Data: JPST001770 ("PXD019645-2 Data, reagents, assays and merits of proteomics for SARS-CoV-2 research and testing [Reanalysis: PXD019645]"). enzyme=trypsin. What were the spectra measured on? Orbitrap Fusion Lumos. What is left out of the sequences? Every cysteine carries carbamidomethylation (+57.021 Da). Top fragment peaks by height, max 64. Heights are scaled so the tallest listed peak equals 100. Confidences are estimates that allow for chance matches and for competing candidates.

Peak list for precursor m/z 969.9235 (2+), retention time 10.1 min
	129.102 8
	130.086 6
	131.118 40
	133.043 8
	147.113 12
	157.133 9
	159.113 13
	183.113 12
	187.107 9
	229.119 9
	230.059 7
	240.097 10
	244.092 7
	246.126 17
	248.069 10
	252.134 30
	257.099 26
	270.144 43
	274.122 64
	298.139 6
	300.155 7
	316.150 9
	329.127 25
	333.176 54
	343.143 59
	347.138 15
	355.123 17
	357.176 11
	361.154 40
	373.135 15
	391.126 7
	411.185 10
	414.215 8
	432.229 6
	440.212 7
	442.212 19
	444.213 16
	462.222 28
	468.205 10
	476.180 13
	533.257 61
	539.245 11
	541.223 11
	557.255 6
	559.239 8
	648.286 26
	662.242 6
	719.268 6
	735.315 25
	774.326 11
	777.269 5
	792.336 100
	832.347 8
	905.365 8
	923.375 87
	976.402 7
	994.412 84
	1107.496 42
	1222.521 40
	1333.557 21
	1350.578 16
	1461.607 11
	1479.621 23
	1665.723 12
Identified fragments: y1 147.11, y3 333.18, y4 462.22, y5 533.26, y6 648.29, y7 735.32, y8 792.34, y9 923.38, y10 994.41, y11 1107.50, y12 1222.52, y13 1350.58, y14 1479.62, y16 1665.72, b2 274.12, b3 361.15, b7 832.35, y1-H2O 129.10, y1-NH3 130.09, y3-NH3 316.15, y4-H2O 444.21, y8-H2O 774.33, y9-H2O 905.37, y10-H2O 976.40, y13-NH3 1333.56, y14-H2O 1461.61, b3-H2O 343.14, b4-H2O 442.21, a2 246.13, int(SV-CO) 159.11, int(SV) 187.11, int(VE) 229.12, int(CS-H2O) 230.06, int(QD) 244.09, int(CS) 248.07, int(DLA) 300.16, int(CSV-H2O) 329.13, int(CSV) 347.14, int(EQD-H2O) 355.12, int(VEQ) 357.18, int(EQD) 373.14, int(MGSD) 391.13, int(CSVE) 476.18, imm(C(cam)) 133.04
Top hit: LCSVEQDLAMGSDAEGEK, confident
Modifications: only the fixed ones
Elemental formula: C77H127N21O33S2
Precursor error: -1.1 ppm
Explained intensity: 80%
Bond coverage: 15 of 17
Residues whose order the peaks leave open: L1-C2, G16-E17